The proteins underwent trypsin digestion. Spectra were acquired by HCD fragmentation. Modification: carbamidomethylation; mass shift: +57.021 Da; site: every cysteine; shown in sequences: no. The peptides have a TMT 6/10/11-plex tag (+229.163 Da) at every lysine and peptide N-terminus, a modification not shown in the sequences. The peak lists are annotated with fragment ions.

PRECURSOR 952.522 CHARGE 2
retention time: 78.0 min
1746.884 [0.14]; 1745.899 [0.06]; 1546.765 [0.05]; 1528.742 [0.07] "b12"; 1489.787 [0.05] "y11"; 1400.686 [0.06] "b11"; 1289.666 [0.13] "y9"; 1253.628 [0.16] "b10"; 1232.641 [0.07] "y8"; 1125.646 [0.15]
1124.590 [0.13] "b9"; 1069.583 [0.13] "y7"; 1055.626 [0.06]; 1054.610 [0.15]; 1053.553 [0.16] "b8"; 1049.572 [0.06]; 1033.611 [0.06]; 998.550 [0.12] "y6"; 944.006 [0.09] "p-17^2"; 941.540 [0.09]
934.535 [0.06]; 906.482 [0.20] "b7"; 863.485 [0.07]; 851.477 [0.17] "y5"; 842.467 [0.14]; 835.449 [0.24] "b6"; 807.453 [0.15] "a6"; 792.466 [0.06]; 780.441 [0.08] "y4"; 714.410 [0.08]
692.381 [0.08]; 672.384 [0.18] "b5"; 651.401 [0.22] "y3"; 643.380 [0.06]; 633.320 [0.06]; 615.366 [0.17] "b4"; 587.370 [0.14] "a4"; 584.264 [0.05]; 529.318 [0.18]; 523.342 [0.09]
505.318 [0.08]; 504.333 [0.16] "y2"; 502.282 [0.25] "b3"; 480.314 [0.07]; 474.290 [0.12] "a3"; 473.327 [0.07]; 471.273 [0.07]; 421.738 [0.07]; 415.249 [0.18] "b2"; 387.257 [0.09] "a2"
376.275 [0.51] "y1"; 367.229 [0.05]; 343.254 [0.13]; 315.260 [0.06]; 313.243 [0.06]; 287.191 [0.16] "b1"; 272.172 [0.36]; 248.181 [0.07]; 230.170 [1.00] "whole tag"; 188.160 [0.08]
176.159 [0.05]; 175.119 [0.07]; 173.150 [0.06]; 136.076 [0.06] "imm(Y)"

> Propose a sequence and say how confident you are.
  GQSLGYAFAEFQK (99%)

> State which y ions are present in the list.
y1, y2, y3, y4, y5, y6, y7, y8, y9 and y11.

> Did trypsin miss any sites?
No site was missed.

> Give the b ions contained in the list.
b1, b2, b3, b4, b5, b6, b7, b8, b9, b10, b11 and b12.